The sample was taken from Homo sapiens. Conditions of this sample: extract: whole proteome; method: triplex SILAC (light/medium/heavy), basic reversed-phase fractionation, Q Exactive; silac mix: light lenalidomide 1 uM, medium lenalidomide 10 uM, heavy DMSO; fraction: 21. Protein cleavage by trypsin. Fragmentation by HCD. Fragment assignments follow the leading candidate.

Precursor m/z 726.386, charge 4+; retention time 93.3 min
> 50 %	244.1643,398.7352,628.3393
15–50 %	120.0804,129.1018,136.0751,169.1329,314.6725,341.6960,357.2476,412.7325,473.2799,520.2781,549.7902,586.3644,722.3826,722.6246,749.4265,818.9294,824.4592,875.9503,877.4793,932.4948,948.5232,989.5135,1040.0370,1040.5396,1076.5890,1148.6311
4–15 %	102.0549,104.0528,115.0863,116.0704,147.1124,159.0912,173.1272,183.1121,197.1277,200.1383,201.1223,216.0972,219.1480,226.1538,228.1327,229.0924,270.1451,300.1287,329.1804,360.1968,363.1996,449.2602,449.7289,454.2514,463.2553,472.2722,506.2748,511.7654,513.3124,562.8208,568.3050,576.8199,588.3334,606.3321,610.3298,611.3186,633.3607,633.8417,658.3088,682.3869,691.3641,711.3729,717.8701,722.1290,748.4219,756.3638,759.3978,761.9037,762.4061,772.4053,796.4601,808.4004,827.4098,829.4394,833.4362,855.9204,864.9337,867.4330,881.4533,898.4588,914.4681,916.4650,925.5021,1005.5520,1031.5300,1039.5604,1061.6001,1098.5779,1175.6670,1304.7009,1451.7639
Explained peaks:
147.11 → y1 +K
244.16 → y2 +P
357.25 → y3 +I
472.27 → y4 +D
748.42 → y6 +YL
1005.55 → y8 +EK
1076.59 → y9 +A
1175.67 → y10 +V
588.33 → y10²⁺
1304.70 → y11 +E
761.90 → y13²⁺ +AF
818.93 → y14²⁺ +N
875.95 → y15²⁺ +N
932.49 → y16²⁺ +L
989.51 → y17²⁺ +N
1040.04 → y18²⁺ +T
513.31 → b4
628.34 → b5 +D
314.67 → b5²⁺
363.20 → b6²⁺ +P
824.46 → b7 +V
412.73 → b7²⁺
925.50 → b8 +T
463.26 → b8²⁺
520.28 → b9²⁺ +N
576.82 → b10²⁺ +L
633.84 → b11²⁺ +N
1451.76 → b13 +NA
129.10 → y1-H2O
226.15 → y2-H2O
867.43 → y15-NH3²⁺
1031.53 → y18-NH3²⁺
610.33 → b5-H2O
611.32 → b5-NH3
454.25 → b8-H2O²⁺
511.77 → b9-NH3²⁺
568.31 → b10-NH3²⁺
717.87 → b13-NH3²⁺
855.92 → b15-NH3²⁺
796.46 → a7
722.13 → parent-NH3⁴⁺
169.13 → int(PV-CO)
173.13 → int(VT-CO)
183.11 → int(VT-H2O)
197.13 → int(PV)
200.14 → int(NL-CO)
201.12 → int(VT)
216.10 → int(TN)
228.13 → int(NL)
229.09 → int(NN)
300.13 → int(NNA)
329.18 → int(TNL)
102.05 → Imm-E
120.08 → Imm-F
136.08 → Imm-Y
722.38 → parent-NH3⁴⁺ isotope
762.41 → y13²⁺ isotope
1040.54 → y18²⁺ isotope
Potential peptides:
* LRKDDPVTNLNNAFEVAEKYLDIPK: 99%
Modifications: none
Chemical formula: C130H208N34O41
Monoisotopic mass: 2901.5236 Da
Share of listed intensity explained: 62%
Bonds covered: 19 of 24
From protein: Alpha-actinin-4 (ACTN4, O43707)
Protein's organism: Homo sapiens
Measured neutral mass: 2901.515 Da